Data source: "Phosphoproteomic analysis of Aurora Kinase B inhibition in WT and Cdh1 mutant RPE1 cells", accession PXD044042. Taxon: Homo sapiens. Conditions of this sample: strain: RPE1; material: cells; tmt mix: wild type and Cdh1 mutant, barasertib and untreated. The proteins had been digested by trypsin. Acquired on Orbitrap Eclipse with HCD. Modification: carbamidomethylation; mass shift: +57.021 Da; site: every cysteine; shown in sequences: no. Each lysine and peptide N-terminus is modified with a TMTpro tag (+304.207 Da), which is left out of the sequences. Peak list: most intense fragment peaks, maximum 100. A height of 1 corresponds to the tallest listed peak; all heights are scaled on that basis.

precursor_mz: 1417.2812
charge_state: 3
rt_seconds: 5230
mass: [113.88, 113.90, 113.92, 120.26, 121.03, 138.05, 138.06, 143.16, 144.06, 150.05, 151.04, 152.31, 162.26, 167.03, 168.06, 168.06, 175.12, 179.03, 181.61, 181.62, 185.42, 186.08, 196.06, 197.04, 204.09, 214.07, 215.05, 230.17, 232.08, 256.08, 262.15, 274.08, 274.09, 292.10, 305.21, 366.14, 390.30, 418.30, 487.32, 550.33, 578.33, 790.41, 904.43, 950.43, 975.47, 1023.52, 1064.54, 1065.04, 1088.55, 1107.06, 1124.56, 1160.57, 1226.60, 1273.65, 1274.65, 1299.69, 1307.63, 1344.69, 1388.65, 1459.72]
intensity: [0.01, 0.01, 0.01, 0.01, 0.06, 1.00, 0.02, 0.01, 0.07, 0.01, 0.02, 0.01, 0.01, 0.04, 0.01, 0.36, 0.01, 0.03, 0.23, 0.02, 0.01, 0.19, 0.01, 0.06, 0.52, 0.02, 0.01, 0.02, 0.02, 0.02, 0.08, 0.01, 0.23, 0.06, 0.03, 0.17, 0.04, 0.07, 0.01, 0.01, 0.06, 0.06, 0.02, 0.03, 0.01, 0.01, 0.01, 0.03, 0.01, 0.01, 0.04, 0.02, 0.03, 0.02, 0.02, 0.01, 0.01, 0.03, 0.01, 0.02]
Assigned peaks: no ion series assigned
Assignment: no peptide assigned
Observed mass: 4248.822 Da